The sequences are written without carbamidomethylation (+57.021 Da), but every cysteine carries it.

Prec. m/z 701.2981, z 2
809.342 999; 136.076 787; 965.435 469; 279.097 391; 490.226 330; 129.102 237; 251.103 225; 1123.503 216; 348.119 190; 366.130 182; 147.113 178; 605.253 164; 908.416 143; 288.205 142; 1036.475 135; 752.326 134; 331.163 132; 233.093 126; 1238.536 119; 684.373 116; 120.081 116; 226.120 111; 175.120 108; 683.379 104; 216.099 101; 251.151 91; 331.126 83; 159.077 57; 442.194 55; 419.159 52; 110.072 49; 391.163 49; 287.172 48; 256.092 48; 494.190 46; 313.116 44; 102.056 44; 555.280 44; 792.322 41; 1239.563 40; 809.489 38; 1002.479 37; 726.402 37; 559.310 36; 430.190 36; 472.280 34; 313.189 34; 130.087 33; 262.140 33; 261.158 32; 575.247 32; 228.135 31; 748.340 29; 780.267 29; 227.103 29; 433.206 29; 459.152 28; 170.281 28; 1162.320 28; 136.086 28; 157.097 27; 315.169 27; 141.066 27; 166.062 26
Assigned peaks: 147.113 (y1 +K) | 262.140 (y2 +D) | 433.206 (y4 +GN) | 490.226 (y5 +G) | 605.253 (y6 +D) | 752.326 (y7 +F) | 809.342 (y8 +G) | 908.416 (y9 +V) | 965.435 (y10 +G) | 1036.475 (y11 +A) | 1123.503 (y12 +S) | 1238.536 (y13 +D) | 279.097 (b2 +YD) | 366.130 (b3 +S) | 494.190 (b5 +AG) | 129.102 (y1-H2O) | 130.087 (y1-NH3) | 792.322 (y8-NH3) | 348.119 (b3-H2O) | 419.159 (b4-H2O) | 575.247 (b6-H2O) | 251.103 (a2) | 141.066 (internal SA-H2O) | 157.097 (internal GV) | 159.077 (internal SA) | 216.099 (internal SAG) | 228.135 (internal AGV) | 315.169 (internal SAGV) | 331.126 (internal DSAG) | 120.081 (imm F) | 136.076 (imm Y)
Peptide call: YDSAGVGFDGGNDK
Estimated probability: 0.99
Runners-up: none close
Modifications: none
Precursor error: -2.0 ppm
Matched intensity: 75%
Cleavages seen: 12 of 13
Source protein: Glutamine--fructose-6-phosphate aminotransferase [isomerizing] 1 (GFPT1, Q06210)
Position in protein: 35-48

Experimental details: This sample is of Homo sapiens origin. Conditions of this sample: run type: fraction series; strain: Hep3B; material: cells; health: hepatocellular carcinoma; method: Q Exactive, data-dependent LC-MS/MS; fraction: fraction 17. The fragments were produced by HCD.